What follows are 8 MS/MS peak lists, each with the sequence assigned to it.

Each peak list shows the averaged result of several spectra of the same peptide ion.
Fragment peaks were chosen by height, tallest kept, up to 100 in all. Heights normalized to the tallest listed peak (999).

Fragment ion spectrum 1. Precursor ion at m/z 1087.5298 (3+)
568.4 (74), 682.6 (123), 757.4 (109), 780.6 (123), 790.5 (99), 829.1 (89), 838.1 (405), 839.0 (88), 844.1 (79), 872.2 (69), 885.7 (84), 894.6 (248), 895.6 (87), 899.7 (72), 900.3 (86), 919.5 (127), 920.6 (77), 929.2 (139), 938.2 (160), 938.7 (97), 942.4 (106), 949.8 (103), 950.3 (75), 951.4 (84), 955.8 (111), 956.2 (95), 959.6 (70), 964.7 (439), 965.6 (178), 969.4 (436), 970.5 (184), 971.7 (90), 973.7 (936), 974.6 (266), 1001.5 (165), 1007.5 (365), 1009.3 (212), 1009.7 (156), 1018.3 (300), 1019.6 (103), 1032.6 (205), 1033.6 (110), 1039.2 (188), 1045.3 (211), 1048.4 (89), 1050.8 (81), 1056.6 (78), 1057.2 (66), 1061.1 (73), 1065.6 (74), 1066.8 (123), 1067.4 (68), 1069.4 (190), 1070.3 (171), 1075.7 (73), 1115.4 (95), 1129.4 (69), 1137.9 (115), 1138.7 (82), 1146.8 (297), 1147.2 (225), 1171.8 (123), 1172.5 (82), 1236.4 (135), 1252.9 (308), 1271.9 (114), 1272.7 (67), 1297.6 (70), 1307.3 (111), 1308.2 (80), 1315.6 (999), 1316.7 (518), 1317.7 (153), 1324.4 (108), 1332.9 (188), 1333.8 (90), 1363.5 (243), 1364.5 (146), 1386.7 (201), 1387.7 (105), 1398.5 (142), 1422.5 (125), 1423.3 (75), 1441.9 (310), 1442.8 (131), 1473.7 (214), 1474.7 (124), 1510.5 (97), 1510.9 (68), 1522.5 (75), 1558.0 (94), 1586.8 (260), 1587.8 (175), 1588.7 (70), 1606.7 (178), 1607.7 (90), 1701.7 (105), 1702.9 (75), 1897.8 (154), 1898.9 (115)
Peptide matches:
1) KIHSMC[Carbamidomethyl]PDC[Carbamidomethyl]PHPVDLSAPSVLEAATESLAK - firm, 99%
Explained intensity: 55%
Peaks accounted for:
- 790.5: y8+
- 919.5: y9+
- 1032.6: y10+
- 1315.6: y13+
- 1386.7: y14+
- 1473.7: y15+
- 1586.8: y16+
- 1701.7: y17+
- 949.8: y19++
- 1018.3: y20++
- 1066.8: y21++
- 1146.8: y22++
- 1252.9: y24++
- 1332.9: y25++
- 1441.9: y27++
- 1007.5: y28+++
- 757.4: b6+
- 969.4: b8+
- 1129.4: b9+
- 1363.5: b11+
- 838.1: b14++
- 894.6: b15++
- 938.2: b16++
- 973.7: b17++
- 1065.6: b19++
- 1171.8: b21++
- 1307.3: b24++
- 1522.5: b28++
- 1297.6: y13-H2O+
- 951.4: b8-H2O+
- 1056.6: b19-H2O++
- 920.6: y9+ isotope
- 970.5: b8+ isotope
- 1033.6: y10+ isotope
- 1316.7: y13+ isotope
- 1364.5: b11+ isotope
- 1387.7: y14+ isotope
- 1474.7: y15+ isotope
- 1587.8: y16+ isotope

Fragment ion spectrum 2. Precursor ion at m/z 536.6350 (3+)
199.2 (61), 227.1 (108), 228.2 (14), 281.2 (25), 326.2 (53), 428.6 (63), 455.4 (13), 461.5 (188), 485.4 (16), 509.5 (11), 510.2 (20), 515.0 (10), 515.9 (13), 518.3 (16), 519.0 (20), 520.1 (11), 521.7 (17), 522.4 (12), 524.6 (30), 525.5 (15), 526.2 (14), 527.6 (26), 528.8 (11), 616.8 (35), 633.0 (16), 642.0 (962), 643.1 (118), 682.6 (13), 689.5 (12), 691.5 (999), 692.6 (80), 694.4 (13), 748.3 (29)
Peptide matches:
1) LIVPSEFKPTSPHR - good, 90%
Explained intensity: 80%
Peaks accounted for:
- 642.0: y11++
- 691.5: y12++
- 461.5: y12+++
- 748.3: y13++
- 227.1: b2+
- 326.2: b3+
- 510.2: b5+
- 199.2: a2+

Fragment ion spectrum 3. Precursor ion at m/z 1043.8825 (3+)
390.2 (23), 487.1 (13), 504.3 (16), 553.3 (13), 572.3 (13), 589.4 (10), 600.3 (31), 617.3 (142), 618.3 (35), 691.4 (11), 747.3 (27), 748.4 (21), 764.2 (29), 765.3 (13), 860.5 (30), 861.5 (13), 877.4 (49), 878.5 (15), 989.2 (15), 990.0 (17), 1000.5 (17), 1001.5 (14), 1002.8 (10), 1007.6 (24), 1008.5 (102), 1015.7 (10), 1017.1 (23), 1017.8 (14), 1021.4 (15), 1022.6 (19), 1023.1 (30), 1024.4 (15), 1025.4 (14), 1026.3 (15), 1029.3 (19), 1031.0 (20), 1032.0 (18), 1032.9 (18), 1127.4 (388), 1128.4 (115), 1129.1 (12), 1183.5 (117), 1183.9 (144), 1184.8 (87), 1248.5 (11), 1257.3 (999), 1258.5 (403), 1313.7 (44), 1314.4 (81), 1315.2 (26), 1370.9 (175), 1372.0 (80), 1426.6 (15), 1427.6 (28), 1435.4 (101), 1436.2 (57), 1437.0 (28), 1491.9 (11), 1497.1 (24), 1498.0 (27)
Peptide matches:
1) M[Oxidation]LENIFLPVFEATINPQTHPDLSVFLK - good, 90%
Explained intensity: 57%
Peaks accounted for:
- 1127.4: y20++
- 1183.9: y21++
- 1257.3: y22++
- 1313.7: y23++
- 1370.9: y24++
- 1435.4: y25++
- 617.3: b5+
- 764.2: b6+
- 877.4: b7+
- 600.3: b5-NH3+
- 747.3: b6-NH3+
- 860.5: b7-NH3+
- 618.3: b5+ isotope
- 765.3: b6+ isotope
- 861.5: b7-NH3+ isotope
- 878.5: b7+ isotope

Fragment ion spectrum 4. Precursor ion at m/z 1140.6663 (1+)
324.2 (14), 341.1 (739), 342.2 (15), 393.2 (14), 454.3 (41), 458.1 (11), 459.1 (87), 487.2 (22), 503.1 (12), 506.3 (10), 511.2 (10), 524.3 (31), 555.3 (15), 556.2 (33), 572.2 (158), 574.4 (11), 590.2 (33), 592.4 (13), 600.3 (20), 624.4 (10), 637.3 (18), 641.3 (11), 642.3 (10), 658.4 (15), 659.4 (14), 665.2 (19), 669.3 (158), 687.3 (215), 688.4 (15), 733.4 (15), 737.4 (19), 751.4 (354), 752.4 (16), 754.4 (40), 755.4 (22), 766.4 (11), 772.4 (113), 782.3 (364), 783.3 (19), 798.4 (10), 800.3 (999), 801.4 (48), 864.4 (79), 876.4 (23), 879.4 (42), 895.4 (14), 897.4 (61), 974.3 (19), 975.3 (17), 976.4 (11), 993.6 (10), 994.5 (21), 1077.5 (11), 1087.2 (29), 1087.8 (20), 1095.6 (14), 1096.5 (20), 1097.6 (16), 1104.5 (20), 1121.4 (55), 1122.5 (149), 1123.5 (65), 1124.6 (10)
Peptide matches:
1) IYLPLSLPPQ - firm, 99%
Explained intensity: 77%
Peaks accounted for:
- 341.1: y3+
- 751.4: y7+
- 864.4: y8+
- 687.3: b6+
- 800.3: b7+
- 994.5: b9+
- 669.3: b6-H2O+
- 782.3: b7-H2O+
- 879.4: b8-H2O+
- 572.2: a5+
- 772.4: a7+
- 1122.5: parent-H2O+
- 688.4: b6+ isotope
- 752.4: y7+ isotope
- 783.3: b7-H2O+ isotope
- 801.4: b7+ isotope

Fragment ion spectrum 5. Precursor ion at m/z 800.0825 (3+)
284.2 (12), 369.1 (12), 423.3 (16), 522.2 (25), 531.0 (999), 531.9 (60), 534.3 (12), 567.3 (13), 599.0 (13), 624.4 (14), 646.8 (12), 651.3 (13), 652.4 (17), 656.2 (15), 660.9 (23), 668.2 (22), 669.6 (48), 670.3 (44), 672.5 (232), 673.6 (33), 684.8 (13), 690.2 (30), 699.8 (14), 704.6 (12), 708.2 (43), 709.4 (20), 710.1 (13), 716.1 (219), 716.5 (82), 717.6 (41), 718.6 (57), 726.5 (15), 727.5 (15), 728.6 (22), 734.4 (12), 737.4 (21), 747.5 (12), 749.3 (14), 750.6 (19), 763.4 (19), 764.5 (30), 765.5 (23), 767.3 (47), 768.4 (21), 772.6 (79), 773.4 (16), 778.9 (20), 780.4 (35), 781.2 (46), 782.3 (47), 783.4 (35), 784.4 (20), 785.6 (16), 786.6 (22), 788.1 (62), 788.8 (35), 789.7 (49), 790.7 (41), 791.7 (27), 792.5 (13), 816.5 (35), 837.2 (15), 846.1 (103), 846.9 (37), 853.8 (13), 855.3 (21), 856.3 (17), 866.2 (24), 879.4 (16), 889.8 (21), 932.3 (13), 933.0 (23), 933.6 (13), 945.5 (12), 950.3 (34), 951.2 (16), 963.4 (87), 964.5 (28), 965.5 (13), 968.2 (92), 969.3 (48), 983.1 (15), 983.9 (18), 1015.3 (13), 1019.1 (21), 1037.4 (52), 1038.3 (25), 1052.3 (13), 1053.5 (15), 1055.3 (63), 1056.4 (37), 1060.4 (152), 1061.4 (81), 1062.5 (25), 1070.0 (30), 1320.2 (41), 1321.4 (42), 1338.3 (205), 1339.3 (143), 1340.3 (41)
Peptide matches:
1) LFTATSSFLSPWPPVVTDASFK - firm, 99%
Explained intensity: 61%
Peaks accounted for:
- 668.2: y6+
- 767.3: y7+
- 963.4: y9+
- 1060.4: y10+
- 531.0: y10++
- 672.5: y12++
- 716.1: y13++
- 846.1: y15++
- 933.0: y17++
- 1019.1: y19++
- 708.2: b7+
- 855.3: b8+
- 968.2: b9+
- 1055.3: b10+
- 1338.3: b12+
- 816.5: b15++
- 690.2: b7-H2O+
- 950.3: b9-H2O+
- 1037.4: b10-H2O+
- 768.4: y7+ isotope
- 951.2: b9-H2O+ isotope
- 964.5: y9+ isotope
- 969.3: b9+ isotope
- 1038.3: b10-H2O+ isotope
- 1056.4: b10+ isotope
- 1061.4: y10+ isotope
- 1339.3: b12+ isotope

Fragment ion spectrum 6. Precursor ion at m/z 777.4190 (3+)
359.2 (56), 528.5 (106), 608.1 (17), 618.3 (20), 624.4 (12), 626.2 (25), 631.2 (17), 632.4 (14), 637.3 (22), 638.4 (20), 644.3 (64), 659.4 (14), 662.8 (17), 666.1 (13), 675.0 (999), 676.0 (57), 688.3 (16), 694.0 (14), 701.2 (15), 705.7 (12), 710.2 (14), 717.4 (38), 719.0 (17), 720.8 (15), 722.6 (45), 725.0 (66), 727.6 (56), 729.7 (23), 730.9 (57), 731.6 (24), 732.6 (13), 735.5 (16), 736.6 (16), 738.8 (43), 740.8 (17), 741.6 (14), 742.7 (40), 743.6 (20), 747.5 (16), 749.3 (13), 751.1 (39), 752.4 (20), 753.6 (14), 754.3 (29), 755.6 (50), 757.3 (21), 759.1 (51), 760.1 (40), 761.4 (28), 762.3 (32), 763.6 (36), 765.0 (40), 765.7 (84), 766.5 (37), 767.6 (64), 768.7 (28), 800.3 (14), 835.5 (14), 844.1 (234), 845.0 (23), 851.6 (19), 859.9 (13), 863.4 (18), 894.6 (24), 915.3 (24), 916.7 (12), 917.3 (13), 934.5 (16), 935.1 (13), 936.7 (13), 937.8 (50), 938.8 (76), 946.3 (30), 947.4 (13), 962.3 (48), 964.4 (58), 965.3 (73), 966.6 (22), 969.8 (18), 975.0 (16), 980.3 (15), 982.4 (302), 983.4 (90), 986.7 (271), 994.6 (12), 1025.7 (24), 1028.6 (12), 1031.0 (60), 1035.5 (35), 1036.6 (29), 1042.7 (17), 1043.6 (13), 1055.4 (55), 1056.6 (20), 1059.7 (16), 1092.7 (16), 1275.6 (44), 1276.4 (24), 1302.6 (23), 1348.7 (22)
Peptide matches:
1) NMLPSTPLQPPVPNLLEDVQK - firm, 99%
Explained intensity: 52%
Peaks accounted for:
- 1055.4: y9+
- 528.5: y9++
- 1348.7: y12+
- 675.0: y12++
- 738.8: y13++
- 844.1: y15++
- 894.6: y16++
- 986.7: y18++
- 359.2: b3+
- 644.3: b6+
- 982.4: b9+
- 1275.6: b12+
- 964.4: b9-H2O+
- 983.4: b9+ isotope
- 1056.6: y9+ isotope
- 1276.4: b12+ isotope

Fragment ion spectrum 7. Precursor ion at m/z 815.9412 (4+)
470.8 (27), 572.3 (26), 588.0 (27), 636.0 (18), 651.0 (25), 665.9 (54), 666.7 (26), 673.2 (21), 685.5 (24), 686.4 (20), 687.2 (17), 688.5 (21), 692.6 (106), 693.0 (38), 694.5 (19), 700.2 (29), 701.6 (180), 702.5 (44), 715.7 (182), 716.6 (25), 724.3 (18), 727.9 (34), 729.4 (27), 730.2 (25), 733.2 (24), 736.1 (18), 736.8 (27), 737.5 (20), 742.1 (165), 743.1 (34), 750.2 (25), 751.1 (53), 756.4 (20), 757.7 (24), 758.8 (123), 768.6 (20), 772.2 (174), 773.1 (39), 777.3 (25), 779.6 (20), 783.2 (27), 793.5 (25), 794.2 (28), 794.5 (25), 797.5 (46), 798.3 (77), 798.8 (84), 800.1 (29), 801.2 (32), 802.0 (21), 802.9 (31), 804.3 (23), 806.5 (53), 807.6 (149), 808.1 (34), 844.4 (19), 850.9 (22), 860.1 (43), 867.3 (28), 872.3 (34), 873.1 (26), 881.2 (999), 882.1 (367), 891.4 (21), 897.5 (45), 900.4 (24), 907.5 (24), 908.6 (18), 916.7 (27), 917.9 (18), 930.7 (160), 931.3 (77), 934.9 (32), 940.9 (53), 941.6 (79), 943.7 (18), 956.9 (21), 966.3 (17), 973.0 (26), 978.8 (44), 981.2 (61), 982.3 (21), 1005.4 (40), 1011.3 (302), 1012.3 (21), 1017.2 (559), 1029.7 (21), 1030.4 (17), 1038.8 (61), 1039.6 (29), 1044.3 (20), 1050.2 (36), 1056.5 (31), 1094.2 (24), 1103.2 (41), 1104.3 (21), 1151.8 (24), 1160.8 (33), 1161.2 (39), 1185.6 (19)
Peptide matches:
1) IVDLMKQLDEDTVFALVNYIFFKGKWK - firm, 99%
Explained intensity: 46%
Peaks accounted for:
- 793.5: y6+
- 715.7: y11++
- 772.2: y12++
- 807.6: y13++
- 881.2: y14++
- 930.7: y15++
- 1017.2: y25+++
- 572.3: b5+
- 941.6: b8+
- 1056.5: b9+
- 701.6: b12++
- 742.1: b13-H2O++
- 692.6: b12-H2O++ or y17+++

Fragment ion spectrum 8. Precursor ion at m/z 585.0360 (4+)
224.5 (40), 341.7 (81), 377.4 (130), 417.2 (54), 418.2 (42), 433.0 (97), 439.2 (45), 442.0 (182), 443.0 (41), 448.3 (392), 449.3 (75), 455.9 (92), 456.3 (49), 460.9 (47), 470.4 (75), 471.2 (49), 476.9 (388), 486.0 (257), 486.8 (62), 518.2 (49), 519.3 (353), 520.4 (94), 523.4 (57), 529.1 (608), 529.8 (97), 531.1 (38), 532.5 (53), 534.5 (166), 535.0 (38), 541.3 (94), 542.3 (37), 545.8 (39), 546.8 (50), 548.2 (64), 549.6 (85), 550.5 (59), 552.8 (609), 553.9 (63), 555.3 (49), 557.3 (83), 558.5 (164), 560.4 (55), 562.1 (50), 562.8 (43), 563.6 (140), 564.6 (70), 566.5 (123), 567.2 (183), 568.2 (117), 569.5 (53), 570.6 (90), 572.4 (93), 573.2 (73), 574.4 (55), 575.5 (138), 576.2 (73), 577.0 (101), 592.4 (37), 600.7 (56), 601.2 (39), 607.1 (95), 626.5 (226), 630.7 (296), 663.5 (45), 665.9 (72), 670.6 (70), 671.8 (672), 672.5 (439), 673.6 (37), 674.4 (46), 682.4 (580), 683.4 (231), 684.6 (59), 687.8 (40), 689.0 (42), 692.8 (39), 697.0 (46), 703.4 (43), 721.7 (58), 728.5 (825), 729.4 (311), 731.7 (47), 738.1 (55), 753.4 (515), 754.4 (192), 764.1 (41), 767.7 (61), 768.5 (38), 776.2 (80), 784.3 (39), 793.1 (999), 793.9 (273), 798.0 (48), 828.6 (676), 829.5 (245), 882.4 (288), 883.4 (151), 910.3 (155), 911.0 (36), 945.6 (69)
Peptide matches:
1) KNTYADKVFDC[Carbamidomethyl]IEAYAPGFK - good, 90%
Explained intensity: 51%
Peaks accounted for:
- 448.3: y4+
- 519.3: y5+
- 682.4: y6+
- 341.7: y6++
- 753.4: y7+
- 377.4: y7++
- 882.4: y8+
- 534.5: b9++
- 671.8: b11++
- 728.5: b12++
- 793.1: b13++
- 529.1: b13+++
- 828.6: b14++
- 552.8: b14+++
- 449.3: y4+ isotope
- 520.4: y5+ isotope
- 683.4: y6+ isotope
- 754.4: y7+ isotope
- 883.4: y8+ isotope

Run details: This sample is of Rattus norvegicus origin. Fragmentation mode: CID. Fragment tolerance: 0.5 m/z.